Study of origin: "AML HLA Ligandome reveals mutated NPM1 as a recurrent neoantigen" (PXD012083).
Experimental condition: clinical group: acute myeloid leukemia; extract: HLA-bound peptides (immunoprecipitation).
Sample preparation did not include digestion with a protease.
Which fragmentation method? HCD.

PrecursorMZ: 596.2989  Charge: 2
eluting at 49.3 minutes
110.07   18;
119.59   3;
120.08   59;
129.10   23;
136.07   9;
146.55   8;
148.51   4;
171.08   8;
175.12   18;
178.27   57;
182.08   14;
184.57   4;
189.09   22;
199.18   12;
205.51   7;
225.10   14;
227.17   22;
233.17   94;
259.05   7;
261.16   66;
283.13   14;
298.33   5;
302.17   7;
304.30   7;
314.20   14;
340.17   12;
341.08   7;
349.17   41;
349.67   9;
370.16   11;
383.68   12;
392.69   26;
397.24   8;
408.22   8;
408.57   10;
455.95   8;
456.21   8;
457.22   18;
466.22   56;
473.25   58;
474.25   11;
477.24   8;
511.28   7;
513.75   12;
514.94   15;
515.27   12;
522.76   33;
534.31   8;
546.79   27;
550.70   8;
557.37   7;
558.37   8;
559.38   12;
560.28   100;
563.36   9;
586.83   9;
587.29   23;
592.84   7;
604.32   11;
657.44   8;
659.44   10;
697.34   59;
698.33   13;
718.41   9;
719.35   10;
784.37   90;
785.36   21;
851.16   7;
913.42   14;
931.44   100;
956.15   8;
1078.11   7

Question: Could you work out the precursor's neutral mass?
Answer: With 1.00728 as the proton mass, (m/z − 1.00728) × 2 = 1190.583 Da.

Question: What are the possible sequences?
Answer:
- FLFSHSPSNR, 0.99

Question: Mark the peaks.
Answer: 110.07 = Imm-H, 120.08 = Imm-F, 175.12 = y1+, 225.10 = internal SH, 233.17 = a2+, 261.16 = b2+, 340.17 = y6-H2O++, 349.17 = y6++, 383.68 = y7-H2O++, 392.69 = y7++, 408.22 = b3+, 456.21 = y4-NH3+, 457.22 = y8-H2O++, 466.22 = y8++, 473.25 = y4+, 522.76 = y9++, 560.28 = y5+, 587.29 = prec-H2O++, 697.34 = y6+, 719.35 = b6+, 784.37 = y7+, 913.42 = y8-H2O+, 931.44 = y8+

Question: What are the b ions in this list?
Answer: b2, b3 and b6.

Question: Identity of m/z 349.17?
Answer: The peak at m/z 349.17 is y6++: the last 6 residues (HSPSNR), charge 2+.

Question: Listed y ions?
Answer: y1, y4, y5, y6, y7, y8 and y9.